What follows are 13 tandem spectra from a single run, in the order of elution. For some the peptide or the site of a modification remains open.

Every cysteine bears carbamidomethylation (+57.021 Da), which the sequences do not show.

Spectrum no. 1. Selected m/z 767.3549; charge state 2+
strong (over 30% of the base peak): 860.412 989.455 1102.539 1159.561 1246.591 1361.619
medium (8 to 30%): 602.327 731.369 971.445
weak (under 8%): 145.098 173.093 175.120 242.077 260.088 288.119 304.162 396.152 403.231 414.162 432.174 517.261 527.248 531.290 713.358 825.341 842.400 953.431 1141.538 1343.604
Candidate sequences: {"TADSGLEEEAQVER": "firm"}
Chemical formula: C61H100N18O28 | Error: -0.1 ppm | Explained intensity: 98% | Residues the ladder does not order: T1-A2
Peak identities: {"a2": 145.10, "b2": 173.09, "y1": 175.12, "internal DSG-H2O": 242.08, "internal DSG": 260.09, "b3": 288.12, "y2": 304.16, "y3": 403.23, "b5-H2O": 414.16, "b5": 432.17, "b6-H2O": 527.25, "y4": 531.29, "y5": 602.33, "y6-H2O": 713.36, "y6": 731.37, "y7-H2O": 842.40, "y7": 860.41, "y8-H2O": 971.45, "y8": 989.46, "y9": 1102.54, "y10": 1159.56, "y11": 1246.59, "y12-H2O": 1343.60, "y12": 1361.62}

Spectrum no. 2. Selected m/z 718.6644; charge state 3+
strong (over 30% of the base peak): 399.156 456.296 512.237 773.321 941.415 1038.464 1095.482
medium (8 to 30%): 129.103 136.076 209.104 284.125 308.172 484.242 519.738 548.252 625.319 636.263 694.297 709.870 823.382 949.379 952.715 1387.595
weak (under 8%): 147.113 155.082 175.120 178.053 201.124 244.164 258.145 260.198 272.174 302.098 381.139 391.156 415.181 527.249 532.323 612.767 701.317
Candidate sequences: {"AAPGEDIIYEGPPAHACEEK": "good"}
Chemical formula: C93H140N24O33S | Error: -1.0 ppm | Explained intensity: 74% | From protein: Transducin beta-like protein 1 (TgTBL1) (BN1205_093270, B6KA05) | Taxon: Toxoplasma gondii | Residues the ladder does not order: A1-I8, P13-A14, A16-E19
Peak identities: {"y1-H2O": 129.10, "Y immonium": 136.08, "y1": 147.11, "internal PG": 155.08, "internal AH": 209.10, "y2-H2O": 258.15, "internal PGE": 284.13, "internal GED": 302.10, "internal GEDI": 415.18, "internal PGEDI": 512.24, "y9++": 519.74, "y10++": 548.25, "y11++": 612.77, "internal PGEDII": 625.32, "y5": 636.26, "y12++": 694.30, "y6": 773.32, "y8": 941.42, "y9": 1038.46, "y10": 1095.48, "y12": 1387.60}

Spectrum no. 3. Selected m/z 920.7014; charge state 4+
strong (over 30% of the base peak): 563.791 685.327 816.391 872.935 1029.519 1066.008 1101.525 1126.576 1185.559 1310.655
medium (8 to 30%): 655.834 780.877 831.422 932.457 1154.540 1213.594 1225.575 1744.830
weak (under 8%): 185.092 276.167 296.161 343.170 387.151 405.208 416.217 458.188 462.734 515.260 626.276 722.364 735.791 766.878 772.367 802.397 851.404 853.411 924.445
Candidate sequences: {"RADGAVDPAATEAPTHAIPSSDAPAPSPPTPLTDETR": "firm"}
Chemical formula: C156H247N45O58 | Error: +0.1 ppm | Explained intensity: 98% | From protein: Corepressor complex CRC230 (BN1205_106750, A0A0F7V117) | Taxon: Toxoplasma gondii | Residues the ladder does not order: R1-D3, G4-D7, P8-A9, T11-E12, P14-H16, P19-D22, P24-A25, P31-D34, T36-R37
Peak identities: {"internal PS": 185.09, "y2": 276.17, "internal PPT": 296.16, "b3": 343.17, "internal PSSD": 387.15, "y3": 405.21, "y7++": 416.22, "internal PSSDA": 458.19, "b10++": 462.73, "y9++": 515.26, "y10++": 563.79, "y12++": 655.83, "b7": 685.33, "y15-NH3++": 766.88, "b16-NH3++": 772.37, "b16++": 780.88, "b17++": 816.39, "y7": 831.42, "b9": 853.41, "b18++": 872.94, "b10": 924.45, "y8": 932.46, "y9": 1029.52, "b22++": 1066.01, "b23++": 1101.53, "y10": 1126.58, "b12": 1154.54, "b25++": 1185.56, "y11": 1213.59, "b13": 1225.58, "y12": 1310.66, "b18": 1744.83}

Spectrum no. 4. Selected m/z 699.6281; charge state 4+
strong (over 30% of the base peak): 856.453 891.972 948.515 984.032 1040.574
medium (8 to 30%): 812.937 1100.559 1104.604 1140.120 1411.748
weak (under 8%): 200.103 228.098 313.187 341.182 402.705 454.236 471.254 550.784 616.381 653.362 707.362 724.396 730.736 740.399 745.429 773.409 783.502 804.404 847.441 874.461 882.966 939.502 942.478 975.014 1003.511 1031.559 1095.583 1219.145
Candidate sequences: {"ASSLSAAQLALASGRPLTPEEEAELKR": "firm"}
Chemical formula: C119H203N35O42 | Error: +0.3 ppm | Explained intensity: 89% | Residues the ladder does not order: A1-A6, G14-R15, P16-T18, A23-R27
Peak identities: {"internal AQ": 200.10, "b3-H2O": 228.10, "internal AQL": 313.19, "b4-H2O": 341.18, "y12+++": 471.25, "y9++": 550.78, "y5": 616.38, "y14++": 812.94, "y15-H2O++": 847.44, "y15++": 856.45, "y7": 874.46, "y16-H2O++": 882.97, "y16++": 891.97, "y17-H2O++": 939.50, "y17++": 948.52, "y18++": 984.03, "y8": 1003.51, "y19++": 1040.57, "y9": 1100.56, "y20++": 1104.60, "y21++": 1140.12, "y12": 1411.75}

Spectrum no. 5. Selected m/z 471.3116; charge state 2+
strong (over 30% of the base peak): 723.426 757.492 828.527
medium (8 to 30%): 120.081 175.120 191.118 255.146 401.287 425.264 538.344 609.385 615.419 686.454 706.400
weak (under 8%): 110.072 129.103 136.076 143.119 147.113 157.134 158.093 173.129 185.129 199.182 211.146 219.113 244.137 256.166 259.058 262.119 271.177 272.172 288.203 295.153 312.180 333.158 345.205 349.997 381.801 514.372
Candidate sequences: {"LAAATLLLR": "firm"}
Chemical formula: C43H80N12O11 | Error: +1.8 ppm | Explained intensity: 44% | From protein: Uncharacterized protein (BN1205_045230, V4ZLT7) | Taxon: Toxoplasma gondii | Residues the ladder does not order: none
Peak identities: {"a2": 157.13, "y1-NH3": 158.09, "y1": 175.12, "b2": 185.13, "b3": 256.17, "y2-NH3": 271.18, "y2": 288.20, "y3": 401.29, "y4": 514.37, "y5": 615.42, "y6": 686.45, "y7": 757.49, "y8": 828.53}

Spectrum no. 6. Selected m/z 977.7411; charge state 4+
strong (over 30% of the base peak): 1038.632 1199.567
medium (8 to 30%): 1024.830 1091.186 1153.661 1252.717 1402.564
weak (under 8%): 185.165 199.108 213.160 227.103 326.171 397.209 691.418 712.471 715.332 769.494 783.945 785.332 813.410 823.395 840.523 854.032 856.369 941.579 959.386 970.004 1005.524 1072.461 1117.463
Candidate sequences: {"LVVPEVAESGDATDSDKNAAGEADGEKVDPTAGPLLLTR": "good"}
Chemical formula: C165H271N45O64 | Error: +0.5 ppm | Explained intensity: 81% | From protein: DnaK family domain containing protein (BN1205_012935, A0A125YRM9) | Taxon: Toxoplasma gondii | Residues the ladder does not order: L1-V2, P4-V6, A7-S15, D16-A19, G21-D24, G25-K27, P34-R39
Peak identities: {"a2": 185.17, "internal PT": 199.11, "b2": 213.16, "internal PE": 227.10, "internal VPE": 326.17, "internal PEVA": 397.21, "y6": 712.47, "y7": 769.49, "y15++": 783.95, "y24+++": 813.41, "y8": 840.52, "y9": 941.58, "y19++": 970.00, "y20++": 1005.52, "y10": 1038.63, "y33+++": 1091.19, "y11": 1153.66, "y36+++": 1199.57, "y12": 1252.72}

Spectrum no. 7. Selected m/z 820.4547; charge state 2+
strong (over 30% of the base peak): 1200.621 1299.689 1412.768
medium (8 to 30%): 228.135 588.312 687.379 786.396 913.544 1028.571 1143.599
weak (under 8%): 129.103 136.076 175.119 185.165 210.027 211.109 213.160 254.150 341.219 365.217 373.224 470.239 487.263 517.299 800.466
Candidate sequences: {"VQIVGDDLLVTNPTR": "firm"}
Chemical formula: C71H122N20O24 | Error: +0.5 ppm | Explained intensity: 95% | From protein: Enolase 2 (ENO2, Q9BPL7) | Taxon: Toxoplasma gondii | Residues the ladder does not order: V1-Q2, P13-T14
Peak identities: {"y1": 175.12, "internal IV-CO": 185.17, "b2-NH3": 211.11, "internal IV": 213.16, "b2": 228.14, "b3": 341.22, "y3": 373.22, "y4-NH3": 470.24, "y4": 487.26, "y5": 588.31, "y6": 687.38, "y7": 800.47, "y8": 913.54, "y9": 1028.57, "y10": 1143.60, "y11": 1200.62, "y12": 1299.69, "y13": 1412.77}

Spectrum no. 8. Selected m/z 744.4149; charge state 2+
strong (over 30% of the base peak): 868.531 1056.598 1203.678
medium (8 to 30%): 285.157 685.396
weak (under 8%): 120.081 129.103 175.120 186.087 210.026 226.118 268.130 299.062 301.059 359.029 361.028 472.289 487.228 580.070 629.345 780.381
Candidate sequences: {"NAVFSTPLSVPSLR": "good"}
Chemical formula: C67H110N18O20 | Error: +0.6 ppm | Explained intensity: 84% | From protein: Uncharacterized protein (BN1205_038190, A0A125YSL9) | Taxon: Toxoplasma gondii | Residues the ladder does not order: N1-A2, S5-T6, P7-V10, P11-L13
Peak identities: {"F immonium": 120.08, "y1": 175.12, "b2": 186.09, "b3-NH3": 268.13, "b3": 285.16, "y4": 472.29, "y8": 868.53, "y10": 1056.60, "y11": 1203.68}

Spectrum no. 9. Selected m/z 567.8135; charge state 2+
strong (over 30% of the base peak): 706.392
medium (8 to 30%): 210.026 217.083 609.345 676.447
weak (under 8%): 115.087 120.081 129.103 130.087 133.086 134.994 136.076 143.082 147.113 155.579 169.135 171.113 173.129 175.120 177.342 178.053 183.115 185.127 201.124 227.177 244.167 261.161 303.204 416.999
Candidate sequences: {"TDIVPPFFAK": "good"}
Chemical formula: C56H83N11O14 | Error: +0.3 ppm | Explained intensity: 66% | From protein: Putative U2 small nuclear ribonucleoprotein family protein (BN1205_044490, B9QFB9) | Taxon: Toxoplasma gondii | Residues the ladder does not order: T1-D2, I3-V4, P6-A9
Peak identities: {"F immonium": 120.08, "y1-H2O": 129.10, "y1-NH3": 130.09, "y1": 147.11, "y2-NH3": 201.12, "b2": 217.08, "y5": 609.35, "y6": 706.39}

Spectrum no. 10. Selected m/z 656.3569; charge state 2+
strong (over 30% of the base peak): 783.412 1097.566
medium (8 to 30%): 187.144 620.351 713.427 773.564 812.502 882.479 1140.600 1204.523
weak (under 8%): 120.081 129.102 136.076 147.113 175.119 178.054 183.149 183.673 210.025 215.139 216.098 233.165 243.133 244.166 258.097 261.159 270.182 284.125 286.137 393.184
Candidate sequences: {"TISQVYANLFR": "firm"}
Chemical formula: C60H94N16O17 | Error: +0.7 ppm | Explained intensity: 70% | Residues the ladder does not order: T1-I2, S3-Q4, A7-F10
Peak identities: {"F immonium": 120.08, "Y immonium": 136.08, "y1": 175.12, "a2": 187.14, "b2": 215.14, "internal SQ": 216.10, "internal LF-CO": 233.17, "internal LF": 261.16, "y5": 620.35, "y6": 783.41, "y7": 882.48, "y9": 1097.57}

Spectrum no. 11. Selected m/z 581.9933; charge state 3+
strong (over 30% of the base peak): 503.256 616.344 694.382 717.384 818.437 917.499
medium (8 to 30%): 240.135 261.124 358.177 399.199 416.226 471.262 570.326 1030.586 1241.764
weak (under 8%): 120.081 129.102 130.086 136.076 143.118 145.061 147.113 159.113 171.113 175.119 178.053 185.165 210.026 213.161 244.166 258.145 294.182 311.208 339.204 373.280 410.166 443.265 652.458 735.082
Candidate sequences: {"GLSVPPYIVTTLSPGSR": "firm"}
Chemical formula: C79H130N20O24 | Error: +0.8 ppm | Explained intensity: 88% | From protein: aconitate hydratase (BN1205_067770, B9Q836) | Taxon: Toxoplasma gondii | Residues the ladder does not order: G1-L2, P5-Y7, P14-S16
Peak identities: {"Y immonium": 136.08, "a2": 143.12, "internal GS": 145.06, "b2": 171.11, "y1": 175.12, "internal IV-CO": 185.17, "internal IV": 213.16, "b3-H2O": 240.14, "b3": 258.15, "internal PY": 261.12, "internal VPP": 294.18, "b4-H2O": 339.20, "internal PPY": 358.18, "y4-NH3": 399.20, "y4": 416.23, "internal PPYI": 471.26, "y5": 503.26, "internal PPYIV": 570.33, "y6": 616.34, "y13++": 694.38, "y7": 717.38, "y8": 818.44, "y9": 917.50, "y10": 1030.59}

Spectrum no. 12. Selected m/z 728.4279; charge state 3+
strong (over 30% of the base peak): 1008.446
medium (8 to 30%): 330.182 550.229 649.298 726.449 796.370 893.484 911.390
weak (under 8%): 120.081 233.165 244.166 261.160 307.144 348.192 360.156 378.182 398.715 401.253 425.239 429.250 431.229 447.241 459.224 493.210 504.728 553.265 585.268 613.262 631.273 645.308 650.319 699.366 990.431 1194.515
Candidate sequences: {"LVVEALKLPDVLPPPSAAEPK": "tentative"}
Peak identities: {"y2": 244.17, "y8++": 398.72, "y9++": 447.24, "y7": 699.37, "y9": 893.48}

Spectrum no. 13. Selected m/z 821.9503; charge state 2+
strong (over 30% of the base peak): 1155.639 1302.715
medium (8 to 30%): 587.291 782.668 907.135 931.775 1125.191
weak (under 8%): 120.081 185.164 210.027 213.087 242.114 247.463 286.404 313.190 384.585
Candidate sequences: {"SPGVFPTFSVAAIPPR": "tentative"}
Peak identities: {"F immonium": 120.08, "b3": 242.11, "y11": 1155.64, "y12": 1302.72}

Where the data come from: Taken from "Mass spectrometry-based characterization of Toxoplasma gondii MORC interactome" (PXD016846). The study's record names Toxoplasma gondii RH and Toxoplasma gondii PRU. The study asks which proteins bind the Toxoplasma gondii MORC protein, a transcriptional repressor of sexual commitment. HA-Flag-tagged MORC was affinity purified from tachyzoites of two strains (RH and Pru, both lacking ku80), and the co-purified proteins were separated by gel and identified by tandem mass spectrometry. Anti-FLAG M2 affinity purification of HA-Flag-MORC from parasite extracts, FLAG peptide elution, optional Superose 6 size exclusion, gel bands excised, in-gel trypsin digestion, nanoLC C18 25-min gradient, Orbitrap Velos Pro (RH) or Q Exactive Plus (Pru) MS/MS. Conditions of this sample: genotype: HA-Flag-tagged MORC, ku80 knockout; material: parasite cell extract, affinity purified eluate gel band; treatment: anti-FLAG pull-down of MORC. Protease used: trypsin.